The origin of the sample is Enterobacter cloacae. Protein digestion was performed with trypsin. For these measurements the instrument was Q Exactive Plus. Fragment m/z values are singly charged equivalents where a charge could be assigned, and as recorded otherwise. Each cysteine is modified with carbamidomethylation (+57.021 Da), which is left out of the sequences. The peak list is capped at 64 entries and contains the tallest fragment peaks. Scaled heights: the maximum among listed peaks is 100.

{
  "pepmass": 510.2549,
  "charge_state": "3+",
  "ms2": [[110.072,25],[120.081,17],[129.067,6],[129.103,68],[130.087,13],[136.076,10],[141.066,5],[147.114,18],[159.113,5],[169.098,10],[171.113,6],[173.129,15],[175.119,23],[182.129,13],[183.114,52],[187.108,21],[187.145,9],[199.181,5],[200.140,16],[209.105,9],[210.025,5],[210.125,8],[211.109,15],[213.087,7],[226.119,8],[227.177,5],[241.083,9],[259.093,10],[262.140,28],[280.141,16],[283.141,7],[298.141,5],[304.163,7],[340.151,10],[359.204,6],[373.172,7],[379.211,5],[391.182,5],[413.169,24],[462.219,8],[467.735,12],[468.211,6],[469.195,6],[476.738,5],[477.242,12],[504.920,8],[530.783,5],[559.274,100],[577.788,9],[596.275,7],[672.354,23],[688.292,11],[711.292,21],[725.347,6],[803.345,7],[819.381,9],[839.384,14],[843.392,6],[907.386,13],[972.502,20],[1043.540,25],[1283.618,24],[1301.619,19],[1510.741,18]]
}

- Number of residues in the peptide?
  Residue count: 14.

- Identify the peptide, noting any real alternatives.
  QVEEAGDKLPAEDK (99%)

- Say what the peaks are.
  y1 = 147.114, y2 = 262.140, y3 = 391.182, y4 = 462.219, y5 = 559.274, y5++ = 280.141, y6 = 672.354, y9 = 972.502, y10 = 1043.540, y12 = 1301.619, y1-H2O = 129.103, y1-NH3 = 130.087, y3-H2O = 373.172, y11-H2O++ = 577.788, y12-H2O = 1283.618, b2-H2O = 210.125, b2-NH3 = 211.109, b3-NH3 = 340.151, b4-H2O = 468.211, b4-NH3 = 469.195, b6-H2O = 596.275, b7-H2O = 711.292, b8-H2O = 839.384, b9-H2O++ = 476.738, a2 = 200.140, int(AG) = 129.067, int(PA) = 169.098, int(EE-H2O) = 241.083, int(EE) = 259.093, int(PAE) = 298.141, int(PAED) = 413.169

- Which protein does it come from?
  Chaperone protein DnaK (dnaK, A0A156Q0I9), residues 549 to 562.

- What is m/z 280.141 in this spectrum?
  The identity of the m/z 280.141 peak is y5++: the last 5 residues (PAEDK), charge 2+.